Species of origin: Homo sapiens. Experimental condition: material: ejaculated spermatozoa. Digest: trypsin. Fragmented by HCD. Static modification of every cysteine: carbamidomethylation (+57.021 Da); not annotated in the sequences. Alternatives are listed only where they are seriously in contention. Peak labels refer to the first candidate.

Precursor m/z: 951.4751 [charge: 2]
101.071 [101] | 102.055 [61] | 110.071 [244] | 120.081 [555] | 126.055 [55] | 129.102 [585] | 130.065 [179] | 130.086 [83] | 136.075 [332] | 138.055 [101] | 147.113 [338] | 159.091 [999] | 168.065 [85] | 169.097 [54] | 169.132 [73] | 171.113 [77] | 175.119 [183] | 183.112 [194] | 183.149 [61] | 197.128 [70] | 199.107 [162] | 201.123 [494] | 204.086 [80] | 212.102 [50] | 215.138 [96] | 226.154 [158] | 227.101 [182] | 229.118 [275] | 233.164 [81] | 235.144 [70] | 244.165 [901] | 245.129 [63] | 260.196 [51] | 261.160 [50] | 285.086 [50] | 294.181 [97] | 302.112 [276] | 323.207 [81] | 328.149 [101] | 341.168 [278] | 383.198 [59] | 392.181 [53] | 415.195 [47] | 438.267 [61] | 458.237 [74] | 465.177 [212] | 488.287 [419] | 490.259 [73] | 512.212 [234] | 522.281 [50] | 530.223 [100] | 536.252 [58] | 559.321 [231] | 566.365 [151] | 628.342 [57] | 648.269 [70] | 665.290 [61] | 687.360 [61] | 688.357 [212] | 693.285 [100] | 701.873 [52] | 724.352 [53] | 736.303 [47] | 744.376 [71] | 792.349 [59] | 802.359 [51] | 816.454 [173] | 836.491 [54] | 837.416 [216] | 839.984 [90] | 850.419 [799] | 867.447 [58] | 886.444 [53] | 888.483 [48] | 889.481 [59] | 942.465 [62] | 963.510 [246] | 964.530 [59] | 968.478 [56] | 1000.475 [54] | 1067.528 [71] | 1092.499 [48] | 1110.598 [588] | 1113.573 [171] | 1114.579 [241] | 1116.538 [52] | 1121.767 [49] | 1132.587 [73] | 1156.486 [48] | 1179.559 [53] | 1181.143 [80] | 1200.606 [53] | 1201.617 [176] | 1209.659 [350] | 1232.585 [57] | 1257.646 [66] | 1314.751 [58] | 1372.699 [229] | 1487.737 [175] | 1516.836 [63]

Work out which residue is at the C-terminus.
It is lysine (K).

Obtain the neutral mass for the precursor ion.
(m/z − 1.00728) × 2 = 1900.936 Da.

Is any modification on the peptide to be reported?
No, none to report.

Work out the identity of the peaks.
  147.113 y1
  244.165 y2
  488.287 y4
  559.321 y5
  688.357 y6
  816.454 y7
  963.510 y8
  1110.598 y9
  1209.659 y10
  1372.699 y11
  1487.737 y12
  744.376 y12(2+)
  837.416 y13(2+)
  229.118 b2
  415.195 b3
  530.223 b4
  693.285 b5
  792.349 b6
  129.102 y1-H2O
  130.086 y1-NH3
  226.154 y2-H2O
  512.212 b4-H2O
  102.055 a1
  201.123 a2
  665.290 a5
  942.465 p-H2O(2+)
  169.097 int(AP)
  245.129 int(PF)
  302.112 int(WD)
  465.177 int(WDY)
  120.081 imm. F
  136.075 imm. Y
  159.091 imm. W

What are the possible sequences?
EVWDYVFFKEAPFPK (prob. 0.99)

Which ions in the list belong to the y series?
y1, y2, y4, y5, y6, y7, y8, y9, y10, y11, y12 and y13.